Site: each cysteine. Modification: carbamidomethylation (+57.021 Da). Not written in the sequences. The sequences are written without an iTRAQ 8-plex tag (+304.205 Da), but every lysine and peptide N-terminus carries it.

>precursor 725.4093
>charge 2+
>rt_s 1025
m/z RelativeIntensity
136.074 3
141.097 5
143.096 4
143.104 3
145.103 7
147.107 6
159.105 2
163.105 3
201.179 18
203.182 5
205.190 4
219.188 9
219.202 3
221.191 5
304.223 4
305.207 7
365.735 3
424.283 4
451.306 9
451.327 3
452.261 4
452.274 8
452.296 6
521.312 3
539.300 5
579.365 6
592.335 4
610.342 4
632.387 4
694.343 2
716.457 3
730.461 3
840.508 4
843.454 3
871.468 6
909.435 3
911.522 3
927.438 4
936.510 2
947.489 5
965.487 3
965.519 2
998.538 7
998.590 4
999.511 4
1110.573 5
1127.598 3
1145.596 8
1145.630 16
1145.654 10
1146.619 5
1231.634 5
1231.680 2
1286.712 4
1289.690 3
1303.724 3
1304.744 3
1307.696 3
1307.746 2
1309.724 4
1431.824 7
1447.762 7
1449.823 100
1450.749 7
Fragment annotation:
intact tag 305.207
a1 424.283
y1 451.327
b1 452.274
b2-H2O 521.312
b2 539.300
y3 579.365
b3-H2O 592.335
b3 610.342
a5 843.454
b5 871.468
y6 911.522
y7 998.538
b7 999.511
precursor 1449.823
Possible sequences:
  FSANFGAK [90%]
Mods: only the fixed ones
Theoretical neutral mass: 1448.8237 Da
Intensity explained: 41%
Precursor neutral mass: 1448.804 Da

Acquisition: The sample was taken from Arachis hypogaea. The sample: run type: fraction series; material: shell; extract: high-pH reversed-phase peptide fraction; itraq channels: mixed treatment conditions. Digest: trypsin. Data were collected on TripleTOF 5600.